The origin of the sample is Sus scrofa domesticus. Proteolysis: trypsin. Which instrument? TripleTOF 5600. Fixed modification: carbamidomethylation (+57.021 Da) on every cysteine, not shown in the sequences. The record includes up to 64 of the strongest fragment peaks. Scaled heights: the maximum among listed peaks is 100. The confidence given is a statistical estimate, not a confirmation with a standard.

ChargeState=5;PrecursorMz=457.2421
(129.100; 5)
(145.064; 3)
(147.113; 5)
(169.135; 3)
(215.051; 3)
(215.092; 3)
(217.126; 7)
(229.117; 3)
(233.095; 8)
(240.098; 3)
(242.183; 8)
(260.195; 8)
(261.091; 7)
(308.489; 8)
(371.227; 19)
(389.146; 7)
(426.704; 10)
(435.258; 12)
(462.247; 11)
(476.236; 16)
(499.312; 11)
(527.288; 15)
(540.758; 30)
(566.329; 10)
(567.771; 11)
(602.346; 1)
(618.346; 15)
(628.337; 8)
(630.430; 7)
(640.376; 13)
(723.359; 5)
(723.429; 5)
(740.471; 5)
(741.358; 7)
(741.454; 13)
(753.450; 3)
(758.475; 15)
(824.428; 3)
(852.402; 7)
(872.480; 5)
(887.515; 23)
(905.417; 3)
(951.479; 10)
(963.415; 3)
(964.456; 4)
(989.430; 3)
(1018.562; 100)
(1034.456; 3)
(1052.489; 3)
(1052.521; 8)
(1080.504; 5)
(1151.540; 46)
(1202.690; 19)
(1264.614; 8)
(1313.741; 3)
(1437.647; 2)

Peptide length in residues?
Its length is 20 residues.

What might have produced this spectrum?
SGNQHKAEVEAIMEQLKELK (near certain)

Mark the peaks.
147.113 → y1
229.117 → internal EV
233.095 → internal ME-CO
260.195 → y2
261.091 → internal ME
371.227 → y3-H2O
426.704 → b8 2+
435.258 → y7-H2O 2+
476.236 → b9 2+
540.758 → b10 2+
566.329 → y9 2+
567.771 → b11-NH3 2+
630.430 → y5
723.359 → b7
740.471 → y6-H2O
741.454 → y6-NH3
758.475 → y6
852.402 → b8
887.515 → y7
951.479 → b9
1018.562 → y8
1052.521 → a10
1080.504 → b10
1151.540 → b11
1202.690 → y10
1264.614 → b12

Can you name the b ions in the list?
b7, b8, b9, b10, b11 and b12.

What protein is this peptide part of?
Outer dense fiber protein 2 (ODF2, A0A5G2QQD3), residues 368 to 387; number of other genes with the same peptide: 8.

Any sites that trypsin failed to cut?
Yes; the enzyme missed 2, after K6 and K17.

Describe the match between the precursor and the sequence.
Taking 457.2420 as the calculated m/z, the error equals +0.2 ppm.